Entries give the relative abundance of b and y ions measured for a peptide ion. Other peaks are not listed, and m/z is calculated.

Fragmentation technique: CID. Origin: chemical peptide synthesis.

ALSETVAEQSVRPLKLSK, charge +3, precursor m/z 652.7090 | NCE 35
peak_mz: 185.128; intensity: 1; assignment: b2
peak_mz: 234.145; intensity: 1; assignment: y2
peak_mz: 238.166; intensity: 1; assignment: y4^2
peak_mz: 272.160; intensity: 4; assignment: b3
peak_mz: 294.708; intensity: 2; assignment: y5^2
peak_mz: 343.234; intensity: 4; assignment: y6^2
peak_mz: 347.229; intensity: 1; assignment: y3
peak_mz: 401.203; intensity: 5; assignment: b4
peak_mz: 421.285; intensity: 3; assignment: y7^2
peak_mz: 475.324; intensity: 3; assignment: y4
peak_mz: 502.251; intensity: 6; assignment: b5
peak_mz: 514.335; intensity: 6; assignment: y9^2
peak_mz: 578.364; intensity: 10; assignment: y10^2
peak_mz: 588.408; intensity: 12; assignment: y5
peak_mz: 601.319; intensity: 8; assignment: b6
peak_mz: 636.333; intensity: 30; assignment: b12^2
peak_mz: 642.885; intensity: 23; assignment: y11^2
peak_mz: 672.356; intensity: 2; assignment: b7
peak_mz: 678.404; intensity: 38; assignment: y12^2
peak_mz: 685.461; intensity: 4; assignment: y6
peak_mz: 727.938; intensity: 26; assignment: y13^2
peak_mz: 741.402; intensity: 2; assignment: b14^2
peak_mz: 778.462; intensity: 36; assignment: y14^2
peak_mz: 801.399; intensity: 3; assignment: b8
peak_mz: 805.449; intensity: 11; assignment: b15^2
peak_mz: 841.562; intensity: 4; assignment: y7
peak_mz: 842.983; intensity: 24; assignment: y15^2
peak_mz: 886.499; intensity: 100; assignment: y16^2
peak_mz: 905.507; intensity: 8; assignment: b17^2
peak_mz: 929.457; intensity: 2; assignment: b9
peak_mz: 940.630; intensity: 2; assignment: y8
peak_mz: 1016.490; intensity: 2; assignment: b10
peak_mz: 1027.662; intensity: 3; assignment: y9
peak_mz: 1115.558; intensity: 1; assignment: b11
peak_mz: 1155.721; intensity: 1; assignment: y10
peak_mz: 1284.763; intensity: 1; assignment: y11
peak_mz: 1454.869; intensity: 1; assignment: y13
peak_mz: 1609.891; intensity: 1; assignment: b15

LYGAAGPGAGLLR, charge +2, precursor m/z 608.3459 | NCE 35
peak_mz: 175.119; intensity: 1; assignment: y1
peak_mz: 277.155; intensity: 12; assignment: b2
peak_mz: 288.203; intensity: 4; assignment: y2
peak_mz: 334.176; intensity: 14; assignment: b3
peak_mz: 342.214; intensity: 3; assignment: y7^2
peak_mz: 370.724; intensity: 3; assignment: y8^2
peak_mz: 401.287; intensity: 2; assignment: y3
peak_mz: 405.213; intensity: 15; assignment: b4
peak_mz: 406.243; intensity: 6; assignment: y9^2
peak_mz: 441.761; intensity: 1; assignment: y10^2
peak_mz: 458.309; intensity: 16; assignment: y4
peak_mz: 470.272; intensity: 26; assignment: y11^2
peak_mz: 476.250; intensity: 31; assignment: b5
peak_mz: 529.346; intensity: 3; assignment: y5
peak_mz: 533.272; intensity: 24; assignment: b6
peak_mz: 551.804; intensity: 14; assignment: y12^2
peak_mz: 586.367; intensity: 2; assignment: y6
peak_mz: 630.325; intensity: 1; assignment: b7
peak_mz: 683.420; intensity: 56; assignment: y7
peak_mz: 687.346; intensity: 2; assignment: b8
peak_mz: 740.441; intensity: 100; assignment: y8
peak_mz: 758.383; intensity: 7; assignment: b9
peak_mz: 811.478; intensity: 63; assignment: y9
peak_mz: 815.405; intensity: 1; assignment: b10
peak_mz: 882.516; intensity: 9; assignment: y10
peak_mz: 928.489; intensity: 4; assignment: b11
peak_mz: 939.537; intensity: 66; assignment: y11
peak_mz: 1041.573; intensity: 5; assignment: b12
peak_mz: 1102.600; intensity: 1; assignment: y12

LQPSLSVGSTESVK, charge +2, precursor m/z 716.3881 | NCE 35
peak_mz: 242.150; intensity: 14; assignment: b2
peak_mz: 246.181; intensity: 1; assignment: y2
peak_mz: 333.213; intensity: 1; assignment: y3
peak_mz: 339.203; intensity: 1; assignment: b3
peak_mz: 354.182; intensity: 1; assignment: y7^2
peak_mz: 403.716; intensity: 1; assignment: y8^2
peak_mz: 426.235; intensity: 1; assignment: b4
peak_mz: 447.232; intensity: 1; assignment: y9^2
peak_mz: 462.256; intensity: 1; assignment: y4
peak_mz: 503.774; intensity: 1; assignment: y10^2
peak_mz: 539.319; intensity: 3; assignment: b5
peak_mz: 547.290; intensity: 1; assignment: y11^2
peak_mz: 563.304; intensity: 1; assignment: y5
peak_mz: 595.817; intensity: 100; assignment: y12^2
peak_mz: 626.351; intensity: 3; assignment: b6
peak_mz: 650.336; intensity: 4; assignment: y6
peak_mz: 659.846; intensity: 1; assignment: y13^2
peak_mz: 707.357; intensity: 27; assignment: y7
peak_mz: 725.419; intensity: 2; assignment: b7
peak_mz: 782.441; intensity: 2; assignment: b8
peak_mz: 806.425; intensity: 4; assignment: y8
peak_mz: 869.473; intensity: 1; assignment: b9
peak_mz: 893.457; intensity: 9; assignment: y9
peak_mz: 970.520; intensity: 1; assignment: b10
peak_mz: 1006.542; intensity: 2; assignment: y10
peak_mz: 1093.573; intensity: 1; assignment: y11
peak_mz: 1099.563; intensity: 1; assignment: b11
peak_mz: 1186.595; intensity: 1; assignment: b12
peak_mz: 1190.626; intensity: 97; assignment: y12
peak_mz: 1285.663; intensity: 1; assignment: b13

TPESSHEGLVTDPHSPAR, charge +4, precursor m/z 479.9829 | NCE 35
peak_mz: 175.119; intensity: 1; assignment: y1
peak_mz: 199.108; intensity: 1; assignment: b2
peak_mz: 260.465; intensity: 1; assignment: y7^3
peak_mz: 284.154; intensity: 3; assignment: y5^2
peak_mz: 294.147; intensity: 1; assignment: y8^3
peak_mz: 320.140; intensity: 1; assignment: b6^2
peak_mz: 327.170; intensity: 1; assignment: y9^3
peak_mz: 328.150; intensity: 1; assignment: b3
peak_mz: 332.680; intensity: 89; assignment: y6^2
peak_mz: 343.209; intensity: 2; assignment: y3
peak_mz: 383.872; intensity: 1; assignment: y11^3
peak_mz: 384.662; intensity: 1; assignment: b7^2
peak_mz: 390.193; intensity: 1; assignment: y7^2
peak_mz: 413.172; intensity: 1; assignment: b8^2
peak_mz: 415.182; intensity: 1; assignment: b4
peak_mz: 430.241; intensity: 8; assignment: y4
peak_mz: 469.714; intensity: 3; assignment: b9^2
peak_mz: 472.572; intensity: 1; assignment: y13^3
peak_mz: 490.251; intensity: 1; assignment: y9^2
peak_mz: 496.564; intensity: 1; assignment: b14^3
peak_mz: 501.583; intensity: 1; assignment: y14^3
peak_mz: 519.249; intensity: 7; assignment: b10^2
peak_mz: 525.574; intensity: 1; assignment: b15^3
peak_mz: 530.594; intensity: 1; assignment: y15^3
peak_mz: 546.793; intensity: 1; assignment: y10^2
peak_mz: 557.925; intensity: 1; assignment: b16^3
peak_mz: 567.300; intensity: 2; assignment: y5
peak_mz: 569.772; intensity: 1; assignment: b11^2
peak_mz: 573.608; intensity: 5; assignment: y16^3
peak_mz: 575.304; intensity: 2; assignment: y11^2
peak_mz: 581.604; intensity: 1; assignment: b17^3
peak_mz: 605.959; intensity: 5; assignment: y17^3
peak_mz: 627.286; intensity: 100; assignment: b12^2
peak_mz: 639.273; intensity: 1; assignment: b6
peak_mz: 639.826; intensity: 1; assignment: y12^2
peak_mz: 664.353; intensity: 1; assignment: y6
peak_mz: 708.355; intensity: 1; assignment: y13^2
peak_mz: 744.342; intensity: 1; assignment: b14^2
peak_mz: 768.316; intensity: 1; assignment: b7
peak_mz: 779.379; intensity: 1; assignment: y7
peak_mz: 795.387; intensity: 1; assignment: y15^2
peak_mz: 825.337; intensity: 1; assignment: b8
peak_mz: 836.384; intensity: 1; assignment: b16^2
peak_mz: 880.427; intensity: 1; assignment: y8
peak_mz: 908.435; intensity: 1; assignment: y17^2
peak_mz: 938.421; intensity: 2; assignment: b9
peak_mz: 979.496; intensity: 1; assignment: y9
peak_mz: 1037.490; intensity: 1; assignment: b10
peak_mz: 1092.580; intensity: 1; assignment: y10
peak_mz: 1253.564; intensity: 1; assignment: b12